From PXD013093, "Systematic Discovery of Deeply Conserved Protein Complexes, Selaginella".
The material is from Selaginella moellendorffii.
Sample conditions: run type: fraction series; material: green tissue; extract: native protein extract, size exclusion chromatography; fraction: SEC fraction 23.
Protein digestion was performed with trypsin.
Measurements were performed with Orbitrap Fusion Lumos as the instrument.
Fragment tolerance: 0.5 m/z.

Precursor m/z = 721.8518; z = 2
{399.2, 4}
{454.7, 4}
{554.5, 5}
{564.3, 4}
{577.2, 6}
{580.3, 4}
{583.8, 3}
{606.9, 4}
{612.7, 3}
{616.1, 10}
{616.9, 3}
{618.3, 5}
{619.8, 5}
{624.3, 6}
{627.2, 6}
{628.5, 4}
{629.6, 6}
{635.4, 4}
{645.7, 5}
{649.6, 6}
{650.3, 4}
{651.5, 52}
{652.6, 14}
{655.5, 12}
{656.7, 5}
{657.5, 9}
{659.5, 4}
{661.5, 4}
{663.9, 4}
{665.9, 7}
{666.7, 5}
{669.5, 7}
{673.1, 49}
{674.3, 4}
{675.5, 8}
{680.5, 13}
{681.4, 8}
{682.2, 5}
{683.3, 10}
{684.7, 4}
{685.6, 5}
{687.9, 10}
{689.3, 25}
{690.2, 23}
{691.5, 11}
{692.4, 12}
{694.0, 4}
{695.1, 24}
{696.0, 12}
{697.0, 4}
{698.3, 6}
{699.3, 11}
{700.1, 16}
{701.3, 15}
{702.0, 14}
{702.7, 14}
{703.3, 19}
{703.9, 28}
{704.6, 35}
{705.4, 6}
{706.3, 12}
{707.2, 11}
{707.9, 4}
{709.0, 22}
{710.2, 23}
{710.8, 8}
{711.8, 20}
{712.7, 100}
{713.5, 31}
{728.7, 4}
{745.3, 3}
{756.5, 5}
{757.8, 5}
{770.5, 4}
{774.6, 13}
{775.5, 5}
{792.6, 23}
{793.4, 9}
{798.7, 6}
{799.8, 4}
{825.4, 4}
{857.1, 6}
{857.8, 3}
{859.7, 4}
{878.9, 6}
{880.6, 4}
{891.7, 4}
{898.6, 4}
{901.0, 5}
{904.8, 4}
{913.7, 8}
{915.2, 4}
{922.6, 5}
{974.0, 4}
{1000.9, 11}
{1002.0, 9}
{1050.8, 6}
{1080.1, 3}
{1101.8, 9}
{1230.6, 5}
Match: IVETSDM[Oxidation]PPPGQR
Reliability: 99%
Other possibilities: none close
Modifications: oxidation on M7 | Molecular formula: C60H99N17O22S | Precursor error: +1.3 ppm | Backbone bonds with an ion: 2 of 12 | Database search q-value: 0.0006 | Observed mass: 1441.689 Da | Order taken from the database: I1-V2, E3-M7, P8-R13
Peak labels:
616.1 → y11^2
627.2 → b6-H2O
651.5 → y6
652.6 → y6+i
712.7 → precursor-H2O^2
1230.6 → y11